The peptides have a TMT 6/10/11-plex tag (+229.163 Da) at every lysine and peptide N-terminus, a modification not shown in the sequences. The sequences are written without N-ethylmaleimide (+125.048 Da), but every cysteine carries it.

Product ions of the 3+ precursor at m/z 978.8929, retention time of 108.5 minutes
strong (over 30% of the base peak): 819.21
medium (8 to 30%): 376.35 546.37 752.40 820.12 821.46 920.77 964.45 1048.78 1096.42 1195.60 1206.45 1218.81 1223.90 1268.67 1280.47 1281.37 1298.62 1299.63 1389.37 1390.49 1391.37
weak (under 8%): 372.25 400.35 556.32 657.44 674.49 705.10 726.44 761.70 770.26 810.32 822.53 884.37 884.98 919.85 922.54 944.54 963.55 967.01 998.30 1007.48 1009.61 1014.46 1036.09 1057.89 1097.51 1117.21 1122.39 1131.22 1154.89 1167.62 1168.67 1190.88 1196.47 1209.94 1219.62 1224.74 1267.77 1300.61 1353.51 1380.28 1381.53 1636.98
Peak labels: 376.35: y1 +K, 546.37: y3 +GI, 674.49: y4 +Q, 821.46: y5 +F, 922.54: y6 +T, 1009.61: y7 +S, 1167.62: y9 +AS, 1298.62: y10 +M, 1154.89: y20++, 1218.81: y22++ +GA, 1268.67: y23++ +V, 400.35: b2 +GL, 556.32: b4 +VG, 726.44: b6 +AV, 705.10: b13++, 1636.98: b15 +ID, 819.21: b15++, 884.37: b16++ +M, 963.55: b18++ +AS, 1131.22: b21++ +STF, 1195.60: b22++ +Q, 1223.90: b23++ +G, 1280.47: b24++ +I, 657.44: y4-NH3, 752.40: b14-H2O++, 1048.78: b20-H2O++, 372.25: a2, 822.53: y5 isotope, 1299.63: y10 isotope
Possible peptides:
  GLVGAVTRPTGGIIDMASSTFQGIK (confidence 0.99)
Modifications: only the fixed ones
Calculated mass: 2933.6414 Da
Precursor mass error: +5.3 ppm
Share of listed intensity explained: 56%
Bonds covered: 15 of 24
Source protein: Intermembrane lipid transfer protein VPS13A (Vps13a, Q5H8C4)
Position in protein: 2993-3017
Taxon: Mus musculus
Neutral mass: 2933.657 Da
Order taken from the database: G1-L2, T7-I13, I14-D15, A17-S18

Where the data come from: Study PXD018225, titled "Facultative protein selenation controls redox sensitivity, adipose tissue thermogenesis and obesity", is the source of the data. Species: Mus musculus. Digestion protease: trypsin. Acquisition: CID on LTQ Orbitrap Velos. Expect fragment mass errors of up to 0.5 m/z.